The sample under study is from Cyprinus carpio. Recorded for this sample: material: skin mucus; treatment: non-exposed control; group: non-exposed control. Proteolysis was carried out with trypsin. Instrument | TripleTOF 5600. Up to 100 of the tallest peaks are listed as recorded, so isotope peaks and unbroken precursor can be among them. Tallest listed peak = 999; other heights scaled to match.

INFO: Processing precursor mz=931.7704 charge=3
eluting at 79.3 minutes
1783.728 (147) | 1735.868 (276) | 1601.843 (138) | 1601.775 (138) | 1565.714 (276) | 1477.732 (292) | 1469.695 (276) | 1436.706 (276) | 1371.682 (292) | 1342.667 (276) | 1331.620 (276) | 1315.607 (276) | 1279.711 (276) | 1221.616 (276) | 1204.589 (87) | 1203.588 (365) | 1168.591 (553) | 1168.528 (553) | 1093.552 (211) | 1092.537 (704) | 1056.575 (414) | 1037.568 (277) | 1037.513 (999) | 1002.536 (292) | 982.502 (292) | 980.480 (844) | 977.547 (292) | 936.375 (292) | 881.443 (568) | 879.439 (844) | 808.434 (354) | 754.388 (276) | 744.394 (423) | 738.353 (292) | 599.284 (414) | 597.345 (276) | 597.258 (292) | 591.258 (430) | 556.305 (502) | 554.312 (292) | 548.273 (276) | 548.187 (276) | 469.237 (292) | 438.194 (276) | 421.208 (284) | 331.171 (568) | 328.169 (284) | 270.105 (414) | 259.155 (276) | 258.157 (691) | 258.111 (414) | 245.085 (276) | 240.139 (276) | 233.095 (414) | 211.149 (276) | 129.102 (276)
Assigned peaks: nothing assigned
ID: unidentified